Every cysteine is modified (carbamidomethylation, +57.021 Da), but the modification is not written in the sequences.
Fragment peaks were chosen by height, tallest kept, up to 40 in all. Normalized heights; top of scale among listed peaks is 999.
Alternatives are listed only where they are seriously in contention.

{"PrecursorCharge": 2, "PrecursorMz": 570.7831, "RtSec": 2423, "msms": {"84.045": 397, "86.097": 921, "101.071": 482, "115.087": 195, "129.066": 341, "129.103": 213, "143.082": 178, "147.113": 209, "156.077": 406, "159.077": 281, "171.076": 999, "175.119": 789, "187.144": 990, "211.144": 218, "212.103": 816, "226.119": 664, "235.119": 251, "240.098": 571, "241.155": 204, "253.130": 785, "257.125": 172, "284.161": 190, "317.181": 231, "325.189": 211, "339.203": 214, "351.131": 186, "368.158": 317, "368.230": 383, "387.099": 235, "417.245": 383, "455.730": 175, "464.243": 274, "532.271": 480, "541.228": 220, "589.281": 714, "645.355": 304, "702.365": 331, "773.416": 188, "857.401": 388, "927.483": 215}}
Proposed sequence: (pyro)-QQQQLDLER
Posterior probability: 99%
Modifications: cyclisation to pyroglutamate on the N-terminus; Formula: C47H77N15O18; Calculated mass: 1139.5571 Da; Mass error: -4.8 ppm; Intensity explained: 37%; Bonds covered: 6 of 8; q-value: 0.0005; Protein match: Piccolo presynaptic cytomatrix protein (PCLO, A0ABI7YPI8); Protein positions: 3221-3229; Organism: Felis catus; Measured neutral mass: 1139.552 Da; Order taken from the database: Q1-Q2, L7-E8
Fragment annotation: a1 at 84.05, imm(L/I) at 86.10, imm(Q) at 101.07, y1 at 175.12, a2 at 212.10, b2 at 240.10, b3-17 at 351.13, b3 at 368.16, y3 at 417.25, y4 at 532.27, y5 at 645.36, y6 at 773.42

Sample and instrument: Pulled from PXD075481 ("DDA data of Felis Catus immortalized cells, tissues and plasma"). Sample: Felis catus. Sample conditions: material: brain tissue; health: healthy. The protease used was trypsin. Mass spectrometer Q Exactive HF, fragmentation HCD.